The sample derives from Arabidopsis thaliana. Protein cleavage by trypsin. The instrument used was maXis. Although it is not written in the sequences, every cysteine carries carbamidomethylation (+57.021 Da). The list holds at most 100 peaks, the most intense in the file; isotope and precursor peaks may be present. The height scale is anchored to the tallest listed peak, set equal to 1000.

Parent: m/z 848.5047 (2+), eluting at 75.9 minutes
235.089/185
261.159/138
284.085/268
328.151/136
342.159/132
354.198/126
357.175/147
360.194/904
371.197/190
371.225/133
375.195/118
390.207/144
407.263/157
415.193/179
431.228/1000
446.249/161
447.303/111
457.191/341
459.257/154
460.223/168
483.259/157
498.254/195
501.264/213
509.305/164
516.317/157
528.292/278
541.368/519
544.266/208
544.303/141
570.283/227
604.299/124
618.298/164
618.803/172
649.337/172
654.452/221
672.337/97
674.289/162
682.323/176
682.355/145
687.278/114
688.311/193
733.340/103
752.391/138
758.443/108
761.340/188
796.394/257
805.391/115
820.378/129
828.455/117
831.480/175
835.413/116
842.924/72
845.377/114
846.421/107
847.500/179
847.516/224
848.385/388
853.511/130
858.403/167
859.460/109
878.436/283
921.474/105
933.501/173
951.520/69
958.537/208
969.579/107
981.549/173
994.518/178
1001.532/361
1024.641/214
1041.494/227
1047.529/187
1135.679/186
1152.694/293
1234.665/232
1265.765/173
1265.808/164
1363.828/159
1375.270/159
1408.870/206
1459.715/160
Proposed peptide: (+26)-VYAAIQQELLPILAK (confidence 0.40)
Peak identities:
431.228,b4
360.194,b3
541.368,y5
1152.694,y10
1234.665,b11-H2O
654.452,y6
1024.641,y9
1135.679,y10-NH3
1265.765,y11
516.317,a5
544.303,b5
261.159,a2